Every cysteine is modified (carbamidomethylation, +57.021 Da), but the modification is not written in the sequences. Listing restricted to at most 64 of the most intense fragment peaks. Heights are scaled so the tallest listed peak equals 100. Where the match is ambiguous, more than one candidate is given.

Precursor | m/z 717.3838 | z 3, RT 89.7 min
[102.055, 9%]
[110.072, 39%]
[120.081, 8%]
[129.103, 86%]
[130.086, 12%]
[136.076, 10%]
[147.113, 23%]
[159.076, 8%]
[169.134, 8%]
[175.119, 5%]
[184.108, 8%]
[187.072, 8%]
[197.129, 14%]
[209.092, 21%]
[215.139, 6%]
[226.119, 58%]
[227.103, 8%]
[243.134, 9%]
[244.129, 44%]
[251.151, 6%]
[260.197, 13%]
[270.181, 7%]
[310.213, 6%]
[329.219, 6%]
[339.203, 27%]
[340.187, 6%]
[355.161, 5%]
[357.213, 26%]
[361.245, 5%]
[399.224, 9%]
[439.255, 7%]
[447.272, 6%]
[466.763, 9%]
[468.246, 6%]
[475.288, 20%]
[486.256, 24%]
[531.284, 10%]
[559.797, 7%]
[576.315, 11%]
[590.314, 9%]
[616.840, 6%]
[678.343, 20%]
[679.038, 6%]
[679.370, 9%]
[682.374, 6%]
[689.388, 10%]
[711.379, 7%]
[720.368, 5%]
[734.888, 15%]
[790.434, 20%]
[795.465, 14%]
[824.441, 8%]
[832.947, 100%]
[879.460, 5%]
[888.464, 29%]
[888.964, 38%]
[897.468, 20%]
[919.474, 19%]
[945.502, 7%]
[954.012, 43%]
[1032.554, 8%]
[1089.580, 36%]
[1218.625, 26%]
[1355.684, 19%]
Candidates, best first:
- DKLEPVLHEGLETVDNTLK (0.99)
Precursor error: +1.4 ppm; Bonds covered: 17 of 18; Protein: BPI fold-containing family A member 2 (BPIFA2, Q96DR5); Precursor neutral mass: 2149.130 Da; Order not fixed by the main ion series: P5-V6
Peak identities:
y1 147.113
y2 260.197
y3 361.245
y4 475.288
y5 590.314
y6 689.388
y7 790.434
y8 919.474
y9 1032.554
y10 1089.580
y11 1218.625
y12 1355.684
y12(2+) 678.343
y13(2+) 734.888
y15(2+) 832.947
y16(2+) 897.468
y17(2+) 954.012
y18(3+) 679.038
b2 244.129
b3 357.213
b4 486.256
b6 682.374
b7 795.465
b8(2+) 466.763
b9(2+) 531.284
b10(2+) 559.797
y1-H2O 129.103
y1-NH3 130.086
y15-NH3(2+) 824.441
y16-H2O(2+) 888.464
y16-NH3(2+) 888.964
y17-NH3(2+) 945.502
b2-H2O 226.119
b2-NH3 227.103
b3-H2O 339.203
b3-NH3 340.187
b4-H2O 468.246
a3 329.219
precursor-H2O(3+) 711.379
int. EG-CO 159.076
int. PV-CO 169.134
int. EG 187.072
int. PV 197.129
int. TL 215.139
int. LE 243.134
int. LH 251.151
int. PVL 310.213
int. LEPV 439.255
int. PVLH 447.272
int. PVLHE 576.315
immonium E 102.055
immonium H 110.072
y18(3+) iso1 679.370

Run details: The sample originates from Homo sapiens. Recorded for this sample: material: saliva; clinical group: healthy; fraction: 6. Frag. method: HCD.